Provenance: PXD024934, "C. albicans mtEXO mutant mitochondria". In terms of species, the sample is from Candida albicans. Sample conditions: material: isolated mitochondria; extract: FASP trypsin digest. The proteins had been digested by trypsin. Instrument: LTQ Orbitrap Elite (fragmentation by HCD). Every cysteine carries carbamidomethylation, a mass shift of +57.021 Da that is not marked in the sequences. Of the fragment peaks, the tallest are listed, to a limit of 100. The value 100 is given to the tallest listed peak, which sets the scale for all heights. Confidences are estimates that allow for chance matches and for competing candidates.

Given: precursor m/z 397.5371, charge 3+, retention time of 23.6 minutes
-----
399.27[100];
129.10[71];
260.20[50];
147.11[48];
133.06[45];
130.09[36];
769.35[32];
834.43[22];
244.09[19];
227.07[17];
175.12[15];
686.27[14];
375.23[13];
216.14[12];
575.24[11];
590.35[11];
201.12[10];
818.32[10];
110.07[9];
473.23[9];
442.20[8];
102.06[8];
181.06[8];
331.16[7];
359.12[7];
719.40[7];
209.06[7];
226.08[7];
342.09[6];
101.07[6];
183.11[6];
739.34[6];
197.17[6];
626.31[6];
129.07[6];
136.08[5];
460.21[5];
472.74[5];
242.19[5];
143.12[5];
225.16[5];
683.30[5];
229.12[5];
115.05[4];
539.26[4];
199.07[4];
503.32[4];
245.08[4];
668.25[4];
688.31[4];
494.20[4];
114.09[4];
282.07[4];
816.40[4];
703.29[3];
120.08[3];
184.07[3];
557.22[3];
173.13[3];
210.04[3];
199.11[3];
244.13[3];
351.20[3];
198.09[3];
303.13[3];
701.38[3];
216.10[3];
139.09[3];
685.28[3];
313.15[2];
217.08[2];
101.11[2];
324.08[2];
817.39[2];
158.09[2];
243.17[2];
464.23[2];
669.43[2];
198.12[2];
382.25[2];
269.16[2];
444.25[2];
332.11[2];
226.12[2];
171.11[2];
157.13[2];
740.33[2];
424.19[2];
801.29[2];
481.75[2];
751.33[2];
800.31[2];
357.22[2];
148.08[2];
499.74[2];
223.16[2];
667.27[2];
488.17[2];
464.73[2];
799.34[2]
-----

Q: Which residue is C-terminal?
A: Lysine, K.

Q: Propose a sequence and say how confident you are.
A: IDQDESKDLK
Chance of being right: 99%

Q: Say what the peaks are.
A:
- immonium Q, 101.07
- immonium K, 101.11
- immonium E, 102.06
- y1-H2O, 129.10
- y1-NH3, 130.09
- y1, 147.11
- a2, 201.12
- b2, 229.12
- y2-H2O, 242.19
- y2-NH3, 243.17
- y2, 260.20
- internal SKD-H2O, 313.15
- internal SKD, 331.16
- internal DES, 332.11
- y6-H2O++, 351.20
- y3-H2O, 357.22
- internal DQD, 359.12
- y3, 375.23
- internal SKDL, 444.25
- internal DESK, 460.21
- y8-H2O++, 472.74
- y8-NH3++, 473.23
- y8++, 481.75
- internal DQDE, 488.17
- y4, 503.32
- y9++, 539.26
- y5, 590.35
- y6-H2O, 701.38
- y6, 719.40
- y7, 834.43